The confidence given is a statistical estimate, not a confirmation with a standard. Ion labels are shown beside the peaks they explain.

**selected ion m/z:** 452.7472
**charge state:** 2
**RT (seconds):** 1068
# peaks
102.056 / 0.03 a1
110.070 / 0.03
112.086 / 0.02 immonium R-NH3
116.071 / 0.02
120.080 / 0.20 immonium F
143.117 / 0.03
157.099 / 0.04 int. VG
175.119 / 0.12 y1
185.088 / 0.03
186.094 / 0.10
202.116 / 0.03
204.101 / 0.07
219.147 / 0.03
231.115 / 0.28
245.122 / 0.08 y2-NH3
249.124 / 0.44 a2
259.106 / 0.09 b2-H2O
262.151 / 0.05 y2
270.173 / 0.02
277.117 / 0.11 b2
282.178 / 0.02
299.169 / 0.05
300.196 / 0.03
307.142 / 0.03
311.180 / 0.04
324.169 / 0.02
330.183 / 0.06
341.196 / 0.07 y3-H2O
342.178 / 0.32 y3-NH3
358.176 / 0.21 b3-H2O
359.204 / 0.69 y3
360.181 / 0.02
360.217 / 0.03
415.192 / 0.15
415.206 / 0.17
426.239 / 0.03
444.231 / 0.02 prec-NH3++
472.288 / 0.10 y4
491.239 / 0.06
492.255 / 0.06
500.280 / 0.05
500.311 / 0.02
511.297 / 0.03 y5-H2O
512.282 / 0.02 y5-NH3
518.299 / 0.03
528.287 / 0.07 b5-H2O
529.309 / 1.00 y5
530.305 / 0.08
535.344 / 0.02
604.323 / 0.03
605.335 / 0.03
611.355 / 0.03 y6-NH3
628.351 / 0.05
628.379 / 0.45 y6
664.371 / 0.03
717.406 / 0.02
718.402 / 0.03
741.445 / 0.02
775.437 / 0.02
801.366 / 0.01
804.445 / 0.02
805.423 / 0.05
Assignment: EFVGLPSR
Confidence: 0.99
Modifications: none
Chemical formula: C41H65N11O12
Precursor error: -1.7 ppm
Share of listed intensity explained: 68%
Bonds covered: 6 of 7
Residues whose order the peaks leave open: E1-F2

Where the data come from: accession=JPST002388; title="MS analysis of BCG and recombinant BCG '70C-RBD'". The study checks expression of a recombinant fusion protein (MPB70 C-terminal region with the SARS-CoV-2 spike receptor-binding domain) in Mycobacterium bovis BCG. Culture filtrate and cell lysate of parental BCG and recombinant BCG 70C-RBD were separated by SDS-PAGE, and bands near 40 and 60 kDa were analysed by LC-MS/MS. The sample: organism: Mycobacterium bovis BCG; medium: Sauton medium; extract: SDS-PAGE gel band, in-gel trypsin digest. enzyme=trypsin. Data were collected on TripleTOF 5600.